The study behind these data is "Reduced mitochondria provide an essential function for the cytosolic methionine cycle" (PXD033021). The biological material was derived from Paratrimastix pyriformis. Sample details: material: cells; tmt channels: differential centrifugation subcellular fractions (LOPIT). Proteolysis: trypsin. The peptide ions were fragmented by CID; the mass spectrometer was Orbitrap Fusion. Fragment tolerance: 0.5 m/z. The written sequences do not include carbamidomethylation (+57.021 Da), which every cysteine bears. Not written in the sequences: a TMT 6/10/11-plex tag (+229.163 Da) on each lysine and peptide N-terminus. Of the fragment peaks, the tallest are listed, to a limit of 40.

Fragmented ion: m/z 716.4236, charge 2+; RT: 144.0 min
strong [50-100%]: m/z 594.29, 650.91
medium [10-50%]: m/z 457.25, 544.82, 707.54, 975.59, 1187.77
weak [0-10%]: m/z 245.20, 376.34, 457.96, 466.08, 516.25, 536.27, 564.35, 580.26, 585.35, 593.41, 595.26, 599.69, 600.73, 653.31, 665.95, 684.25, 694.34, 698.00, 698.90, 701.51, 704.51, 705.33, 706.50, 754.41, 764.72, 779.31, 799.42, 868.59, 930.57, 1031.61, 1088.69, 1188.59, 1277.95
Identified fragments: y2+ (245.20), y5+ (564.35), y7+ (779.31), y9+ (975.59), b3+ (457.25), b5+ (653.31), b6+ (754.41), b7+ (868.59), b8+ (1031.61), b9+ (1088.69), b10+ (1187.77), b4-H2O+ (536.27), precursor-H2O++ (707.54), b10+ iso1 (1188.59)
Best candidate: AGVPVTNYGVLL (99%)
PTMs: only the fixed ones | Chemical formula: C64[13C]4H111N14[15N]O18 | Monoisotopic mass: 1430.8336 Da | Precursor mass error: -0.7 ppm | Share of listed intensity explained: 27% | Bond coverage: 7 of 11 | Source protein: Hydrogenase maturase HydF (M4QSK6) | Residues whose order the peaks leave open: A1-V3, P4-V5